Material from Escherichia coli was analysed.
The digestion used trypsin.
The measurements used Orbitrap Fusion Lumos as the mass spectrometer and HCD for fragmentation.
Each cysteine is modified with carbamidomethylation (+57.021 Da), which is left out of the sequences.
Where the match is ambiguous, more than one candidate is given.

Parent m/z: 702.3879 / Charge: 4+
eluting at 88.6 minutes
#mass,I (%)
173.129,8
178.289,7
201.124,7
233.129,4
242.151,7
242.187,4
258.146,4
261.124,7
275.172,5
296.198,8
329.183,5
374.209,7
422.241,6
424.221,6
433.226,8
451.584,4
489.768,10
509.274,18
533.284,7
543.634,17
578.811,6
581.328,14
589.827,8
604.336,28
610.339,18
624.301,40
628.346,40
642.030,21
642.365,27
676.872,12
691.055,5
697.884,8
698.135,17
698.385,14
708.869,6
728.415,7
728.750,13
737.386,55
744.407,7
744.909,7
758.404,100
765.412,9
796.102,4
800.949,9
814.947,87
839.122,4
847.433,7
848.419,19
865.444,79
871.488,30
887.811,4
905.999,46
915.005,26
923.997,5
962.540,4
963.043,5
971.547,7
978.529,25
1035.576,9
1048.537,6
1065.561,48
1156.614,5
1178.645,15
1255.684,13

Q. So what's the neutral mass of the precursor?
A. Applying (m/z − 1.00728) × 4 yields 2805.522 Da.

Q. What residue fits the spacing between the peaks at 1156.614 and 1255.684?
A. Difference 99.070, in line with valine (V) (residue mass 99.068).

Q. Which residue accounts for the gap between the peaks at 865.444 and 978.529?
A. The observed gap, 113.085, agrees with the residue mass of leucine or isoleucine (L/I), 113.084.

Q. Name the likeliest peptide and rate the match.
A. DFGKRPQVLDVPYLLSIQLDSFQK
Probability: 0.99
Close rivals: nothing close

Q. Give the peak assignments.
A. {"int. LS-CO": 173.129, "int. LS": 201.124, "int. PY-CO": 233.129, "int. IQ": 242.151, "y2-NH3": 258.146, "int. PY": 261.124, "y2": 275.172, "int. SIQ": 329.183, "int. PYL": 374.209, "y3": 422.241, "y7-H2O²⁺": 424.221, "y7²⁺": 433.226, "b12³⁺": 451.584, "y8²⁺": 489.768, "y4": 509.274, "y9²⁺": 533.284, "b14³⁺": 543.634, "b10²⁺": 578.811, "b15³⁺": 581.328, "y10²⁺": 589.827, "b16³⁺": 610.339, "y5": 624.301, "b11²⁺": 628.346, "b12²⁺": 676.872, "precursor-H2O⁴⁺": 697.884, "precursor-NH3⁴⁺": 698.135, "precursor-NH3⁴⁺ isotope": 698.385, "b19³⁺": 728.415, "b19³⁺ isotope": 728.750, "y6": 737.386, "b13²⁺": 758.404, "b14²⁺": 814.947, "y7-H2O": 847.433, "y7-NH3": 848.419, "y7": 865.444, "b15²⁺": 871.488, "b16-H2O²⁺": 905.999, "b16²⁺": 915.005, "b17-H2O²⁺": 962.540, "b17-NH3²⁺": 963.043, "b17²⁺": 971.547, "y8": 978.529, "b18²⁺": 1035.576, "y9-NH3": 1048.537, "y9": 1065.561, "b10": 1156.614, "y10": 1178.645, "b11": 1255.684}

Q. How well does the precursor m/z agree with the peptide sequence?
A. The error is +5.7 ppm relative to the theoretical m/z of 702.3839.

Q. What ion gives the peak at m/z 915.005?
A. The peak at m/z 915.005 is assigned to b16²⁺, which represents the first 16 residues (DFGKRPQVLDVPYLLS), charge 2+.

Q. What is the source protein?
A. DNA-directed RNA polymerase subunit beta (rpoB, P0A8V4), residues 14 to 37.